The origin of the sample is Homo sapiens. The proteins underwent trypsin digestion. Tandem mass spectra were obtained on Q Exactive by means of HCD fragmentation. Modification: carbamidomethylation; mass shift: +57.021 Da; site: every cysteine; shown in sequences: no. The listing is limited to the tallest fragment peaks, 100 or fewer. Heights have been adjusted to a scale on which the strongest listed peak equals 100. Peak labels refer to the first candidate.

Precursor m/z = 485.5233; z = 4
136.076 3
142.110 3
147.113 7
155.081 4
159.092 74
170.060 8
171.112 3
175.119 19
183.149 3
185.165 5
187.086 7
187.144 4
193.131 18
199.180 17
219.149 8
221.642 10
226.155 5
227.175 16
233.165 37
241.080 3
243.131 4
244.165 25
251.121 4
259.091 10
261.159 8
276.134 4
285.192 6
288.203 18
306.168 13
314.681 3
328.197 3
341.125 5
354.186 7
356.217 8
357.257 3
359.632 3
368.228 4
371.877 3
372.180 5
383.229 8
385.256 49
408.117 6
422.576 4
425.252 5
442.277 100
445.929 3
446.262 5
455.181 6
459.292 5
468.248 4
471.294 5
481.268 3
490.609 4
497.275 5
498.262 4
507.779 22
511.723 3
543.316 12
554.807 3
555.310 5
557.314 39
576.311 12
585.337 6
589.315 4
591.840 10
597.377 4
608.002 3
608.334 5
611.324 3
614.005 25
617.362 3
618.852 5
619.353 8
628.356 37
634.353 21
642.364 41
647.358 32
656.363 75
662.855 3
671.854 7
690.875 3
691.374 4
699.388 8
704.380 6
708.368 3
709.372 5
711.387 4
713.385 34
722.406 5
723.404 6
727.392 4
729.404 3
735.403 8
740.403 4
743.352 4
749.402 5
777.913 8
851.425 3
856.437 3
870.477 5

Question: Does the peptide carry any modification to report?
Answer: Modifications to report: none.

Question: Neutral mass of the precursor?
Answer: (m/z − 1.00728) × 4 = 1938.064 Da.

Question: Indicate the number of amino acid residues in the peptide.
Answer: It has 16 residues.

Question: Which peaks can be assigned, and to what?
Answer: 175.119 = y1 +R, 288.203 = y2 +L, 385.256 = y3 +P, 193.131 = y3++, 442.277 = y4 +G, 221.642 = y4++, 628.356 = y5 +W, 314.681 = y5++, 729.404 = y6 +T, 591.840 = y10++, 671.854 = y11++ +C, 576.311 = y14+++ +RDL, 614.005 = y15+++ +L, 597.377 = b5, 507.779 = b8++ +CTR, 557.314 = b9++ +V, 371.877 = b9+++, 656.363 = b11++ +PT, 749.402 = b12++ +W, 777.913 = b13++ +G, 368.228 = y3-NH3, 425.252 = y4-NH3, 611.324 = y5-NH3, 306.168 = y5-NH3++, 711.387 = y6-H2O, 662.855 = y11-H2O++, 647.358 = b11-H2O++, 740.403 = b12-H2O++, 185.165 = a2, 481.268 = precursor-NH3++++, 155.081 = int GP, 159.092 = imm. W

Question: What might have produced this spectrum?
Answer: VLRDLCTRVPTWGPLR
Assignment confidence: 0.99